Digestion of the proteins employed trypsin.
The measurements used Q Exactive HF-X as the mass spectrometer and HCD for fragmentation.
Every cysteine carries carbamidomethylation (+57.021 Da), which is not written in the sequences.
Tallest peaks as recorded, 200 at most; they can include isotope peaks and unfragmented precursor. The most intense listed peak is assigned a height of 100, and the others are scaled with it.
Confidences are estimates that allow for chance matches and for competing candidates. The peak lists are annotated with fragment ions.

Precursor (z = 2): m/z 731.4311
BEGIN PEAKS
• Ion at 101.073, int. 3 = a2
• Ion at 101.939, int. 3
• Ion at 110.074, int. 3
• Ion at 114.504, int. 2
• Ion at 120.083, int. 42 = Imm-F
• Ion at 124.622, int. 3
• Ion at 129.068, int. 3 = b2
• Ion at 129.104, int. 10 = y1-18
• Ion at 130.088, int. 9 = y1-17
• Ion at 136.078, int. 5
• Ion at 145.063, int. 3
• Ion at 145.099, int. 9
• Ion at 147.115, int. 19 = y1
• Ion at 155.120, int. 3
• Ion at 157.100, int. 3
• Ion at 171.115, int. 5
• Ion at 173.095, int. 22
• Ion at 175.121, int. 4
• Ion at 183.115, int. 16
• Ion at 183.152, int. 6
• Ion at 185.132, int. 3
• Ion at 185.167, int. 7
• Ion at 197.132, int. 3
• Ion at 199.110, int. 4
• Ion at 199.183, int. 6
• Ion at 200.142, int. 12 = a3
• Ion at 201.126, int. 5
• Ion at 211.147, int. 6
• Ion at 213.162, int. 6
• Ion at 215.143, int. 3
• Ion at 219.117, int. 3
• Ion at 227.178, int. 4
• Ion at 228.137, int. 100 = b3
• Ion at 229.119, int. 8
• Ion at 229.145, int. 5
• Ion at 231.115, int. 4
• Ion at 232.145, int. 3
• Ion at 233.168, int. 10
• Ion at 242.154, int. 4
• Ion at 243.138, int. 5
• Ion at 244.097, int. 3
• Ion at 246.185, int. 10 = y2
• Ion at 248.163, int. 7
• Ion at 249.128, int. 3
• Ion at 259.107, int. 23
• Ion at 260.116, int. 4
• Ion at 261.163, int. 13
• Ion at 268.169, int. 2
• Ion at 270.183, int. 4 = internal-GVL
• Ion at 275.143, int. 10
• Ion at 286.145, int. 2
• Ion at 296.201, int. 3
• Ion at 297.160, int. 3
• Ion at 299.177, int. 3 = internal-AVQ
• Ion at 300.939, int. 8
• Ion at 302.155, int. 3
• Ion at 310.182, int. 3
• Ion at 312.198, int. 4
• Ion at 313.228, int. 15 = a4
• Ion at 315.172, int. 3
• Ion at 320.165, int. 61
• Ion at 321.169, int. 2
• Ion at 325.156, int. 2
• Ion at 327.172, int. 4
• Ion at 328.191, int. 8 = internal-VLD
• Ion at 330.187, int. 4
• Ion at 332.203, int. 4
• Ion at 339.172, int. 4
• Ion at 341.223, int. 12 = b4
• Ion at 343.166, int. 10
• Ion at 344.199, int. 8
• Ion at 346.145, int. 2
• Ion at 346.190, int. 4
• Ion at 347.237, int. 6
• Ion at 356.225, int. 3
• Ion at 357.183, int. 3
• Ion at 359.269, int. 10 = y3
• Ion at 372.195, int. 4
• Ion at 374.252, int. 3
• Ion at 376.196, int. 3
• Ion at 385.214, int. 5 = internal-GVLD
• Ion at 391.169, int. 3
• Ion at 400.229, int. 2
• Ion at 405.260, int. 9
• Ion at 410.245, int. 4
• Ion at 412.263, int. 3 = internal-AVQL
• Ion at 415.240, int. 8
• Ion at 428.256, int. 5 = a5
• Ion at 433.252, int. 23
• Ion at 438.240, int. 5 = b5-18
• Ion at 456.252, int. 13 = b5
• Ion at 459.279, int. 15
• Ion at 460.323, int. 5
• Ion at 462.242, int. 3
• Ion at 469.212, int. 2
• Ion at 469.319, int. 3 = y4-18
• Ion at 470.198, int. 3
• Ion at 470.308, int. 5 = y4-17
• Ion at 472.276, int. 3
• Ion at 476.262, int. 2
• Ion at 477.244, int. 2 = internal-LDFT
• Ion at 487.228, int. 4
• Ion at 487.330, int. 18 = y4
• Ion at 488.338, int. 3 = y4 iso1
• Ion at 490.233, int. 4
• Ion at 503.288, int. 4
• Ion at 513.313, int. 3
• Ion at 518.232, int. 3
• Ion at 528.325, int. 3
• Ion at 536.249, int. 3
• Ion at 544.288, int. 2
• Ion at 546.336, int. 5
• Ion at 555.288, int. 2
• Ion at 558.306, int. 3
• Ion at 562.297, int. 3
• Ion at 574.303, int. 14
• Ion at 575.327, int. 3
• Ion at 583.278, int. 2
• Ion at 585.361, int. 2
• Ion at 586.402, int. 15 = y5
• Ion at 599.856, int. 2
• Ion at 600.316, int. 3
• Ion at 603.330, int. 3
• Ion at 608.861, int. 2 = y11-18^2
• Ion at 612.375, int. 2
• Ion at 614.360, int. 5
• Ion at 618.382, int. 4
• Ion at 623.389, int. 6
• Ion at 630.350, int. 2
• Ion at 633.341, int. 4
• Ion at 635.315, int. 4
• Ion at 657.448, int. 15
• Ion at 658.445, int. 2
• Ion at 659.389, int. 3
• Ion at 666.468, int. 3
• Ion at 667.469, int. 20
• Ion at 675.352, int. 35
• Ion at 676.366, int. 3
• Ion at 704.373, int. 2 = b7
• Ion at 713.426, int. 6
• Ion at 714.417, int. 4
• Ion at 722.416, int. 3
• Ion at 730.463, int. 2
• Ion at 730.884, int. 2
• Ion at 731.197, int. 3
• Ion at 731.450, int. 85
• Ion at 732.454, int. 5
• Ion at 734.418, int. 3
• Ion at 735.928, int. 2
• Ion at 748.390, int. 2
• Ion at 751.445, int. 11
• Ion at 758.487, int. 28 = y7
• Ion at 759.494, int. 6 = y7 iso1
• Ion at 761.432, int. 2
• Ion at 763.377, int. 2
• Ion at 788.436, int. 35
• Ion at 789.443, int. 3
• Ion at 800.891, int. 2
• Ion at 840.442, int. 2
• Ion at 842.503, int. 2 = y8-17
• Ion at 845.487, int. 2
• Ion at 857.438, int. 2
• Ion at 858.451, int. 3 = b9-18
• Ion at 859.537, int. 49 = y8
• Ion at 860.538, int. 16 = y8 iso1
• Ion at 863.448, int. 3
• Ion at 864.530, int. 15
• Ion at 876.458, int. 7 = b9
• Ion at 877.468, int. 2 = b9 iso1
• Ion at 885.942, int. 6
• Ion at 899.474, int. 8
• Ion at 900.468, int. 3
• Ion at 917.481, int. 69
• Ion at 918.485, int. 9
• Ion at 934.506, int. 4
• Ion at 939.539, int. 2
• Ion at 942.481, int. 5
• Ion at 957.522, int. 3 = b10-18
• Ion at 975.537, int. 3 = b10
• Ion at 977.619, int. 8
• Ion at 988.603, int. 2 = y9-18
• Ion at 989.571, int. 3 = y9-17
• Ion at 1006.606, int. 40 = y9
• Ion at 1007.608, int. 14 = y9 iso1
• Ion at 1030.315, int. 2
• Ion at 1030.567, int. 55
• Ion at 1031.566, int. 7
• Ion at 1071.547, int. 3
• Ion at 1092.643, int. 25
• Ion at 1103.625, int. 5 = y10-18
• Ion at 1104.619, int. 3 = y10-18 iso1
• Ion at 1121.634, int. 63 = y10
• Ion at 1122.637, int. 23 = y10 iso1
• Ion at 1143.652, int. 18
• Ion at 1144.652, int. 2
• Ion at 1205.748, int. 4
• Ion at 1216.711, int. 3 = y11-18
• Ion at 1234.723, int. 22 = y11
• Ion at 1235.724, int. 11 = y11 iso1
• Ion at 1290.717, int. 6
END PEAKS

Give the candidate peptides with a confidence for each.
AGVLDFTTAVQLVK
How sure: 0.99
Further peaks fit a co-eluting peptide: SGNIDLIQYLVTK/2 at m/z 732.42, with b2 145.063, y2 248.163, b3 259.107, b4 372.195, y4 460.323, y5 623.389, y6 751.445, y7 864.530, y8 977.619, y9 1092.643